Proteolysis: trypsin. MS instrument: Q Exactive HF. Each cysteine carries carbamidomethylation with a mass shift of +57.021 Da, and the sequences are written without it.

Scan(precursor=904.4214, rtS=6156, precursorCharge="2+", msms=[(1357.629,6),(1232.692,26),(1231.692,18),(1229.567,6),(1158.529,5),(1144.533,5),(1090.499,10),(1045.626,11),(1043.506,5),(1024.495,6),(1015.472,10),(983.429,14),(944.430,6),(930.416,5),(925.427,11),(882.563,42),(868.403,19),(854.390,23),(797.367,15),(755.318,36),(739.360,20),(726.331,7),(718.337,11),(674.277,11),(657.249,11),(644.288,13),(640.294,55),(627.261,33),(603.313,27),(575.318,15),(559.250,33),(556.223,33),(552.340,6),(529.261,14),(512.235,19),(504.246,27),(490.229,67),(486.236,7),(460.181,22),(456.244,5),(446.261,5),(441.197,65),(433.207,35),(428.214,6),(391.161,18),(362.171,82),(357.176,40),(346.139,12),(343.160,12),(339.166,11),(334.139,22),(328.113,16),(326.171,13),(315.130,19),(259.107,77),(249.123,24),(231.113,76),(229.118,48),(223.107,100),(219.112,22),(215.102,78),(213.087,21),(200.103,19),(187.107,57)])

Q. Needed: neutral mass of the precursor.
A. That works out to 1806.828 Da: (m/z − 1.00728) × 2.

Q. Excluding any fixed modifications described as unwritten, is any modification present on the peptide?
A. Negative.

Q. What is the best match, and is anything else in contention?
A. DVFAGIDPDLDAQVEFG
Chance of being right: 99%

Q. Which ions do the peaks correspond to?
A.
* 223.107 = y_2+ +FG
* 1090.499 = y_10+
* 215.102 = b_2+ +DV
* 362.171 = b_3+ +F
* 433.207 = b_4+ +A
* 490.229 = b_5+ +G
* 603.313 = b_6+ +I
* 718.337 = b_7+ +D
* 930.416 = b_9+ +PD
* 1043.506 = b_10+ +L
* 1158.529 = b_11+ +D
* 1229.567 = b_12+ +A
* 1357.629 = b_13+ +Q
* 334.139 = y_3-H2O+
* 187.107 = a_2+
* 575.318 = a_6+
* 315.130 = DAQ internal
* 326.171 = IDP internal
* 328.113 = DPD internal
* 339.166 = QVE-H2O internal
* 357.176 = QVE internal
* 428.214 = LDAQ internal
* 441.197 = IDPD internal
* 504.246 = QVEF internal
* 512.235 = PDLDA internal
* 640.294 = PDLDAQ internal

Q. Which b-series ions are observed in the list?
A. b2, b3, b4, b5, b6, b7, b9, b10, b11, b12 and b13.